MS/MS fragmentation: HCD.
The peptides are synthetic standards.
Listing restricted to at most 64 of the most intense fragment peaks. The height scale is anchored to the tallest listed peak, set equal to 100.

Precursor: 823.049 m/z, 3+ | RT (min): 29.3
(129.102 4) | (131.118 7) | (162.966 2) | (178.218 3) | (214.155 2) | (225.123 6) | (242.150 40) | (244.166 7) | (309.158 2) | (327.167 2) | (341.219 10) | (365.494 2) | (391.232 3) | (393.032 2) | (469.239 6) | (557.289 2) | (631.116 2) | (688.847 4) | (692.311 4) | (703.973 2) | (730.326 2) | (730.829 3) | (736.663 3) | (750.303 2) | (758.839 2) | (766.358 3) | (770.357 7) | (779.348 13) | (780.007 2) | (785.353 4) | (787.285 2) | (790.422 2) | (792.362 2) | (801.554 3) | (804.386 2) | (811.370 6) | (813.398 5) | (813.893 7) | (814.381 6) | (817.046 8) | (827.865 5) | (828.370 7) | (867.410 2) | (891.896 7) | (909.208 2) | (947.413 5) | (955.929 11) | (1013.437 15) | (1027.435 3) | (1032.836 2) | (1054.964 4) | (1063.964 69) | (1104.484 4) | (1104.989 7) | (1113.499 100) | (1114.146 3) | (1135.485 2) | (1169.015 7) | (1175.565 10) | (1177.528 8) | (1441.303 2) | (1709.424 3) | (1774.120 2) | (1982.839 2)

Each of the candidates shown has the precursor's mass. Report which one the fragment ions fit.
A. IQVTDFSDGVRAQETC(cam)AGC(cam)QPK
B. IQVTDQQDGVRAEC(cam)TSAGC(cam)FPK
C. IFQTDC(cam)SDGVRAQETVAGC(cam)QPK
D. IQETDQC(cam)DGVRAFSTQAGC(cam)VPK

Candidate B. Matched b and y ion counts: 9 for A, 18 for B, 2 for C and 4 for D.

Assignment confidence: 0.99
Peak labels: 244.166 (y2+), 391.232 (y3+), 766.358 (y7+), 867.410 (y8+), 1027.435 (y9+), 692.311 (y12++), 770.357 (y14++), 827.865 (y15++), 891.896 (y16++), 955.929 (y17++), 1013.437 (y18++), 1063.964 (y19++), 1113.499 (y20++), 1177.528 (y21++), 785.353 (y21+++), 242.150 (b2+), 341.219 (b3+), 557.289 (b5+), 813.398 (b7+), 129.102 (y1-H2O+), 947.413 (y17-NH3++), 1054.964 (y19-H2O++), 1104.484 (y20-H2O++), 1104.989 (y20-NH3++), 1169.015 (y21-NH3++), 225.123 (b2-NH3+), 792.362 (b14-NH3++), 214.155 (a2+), 817.046 (precursor-H2O+++), 828.370 (y15++ 13C)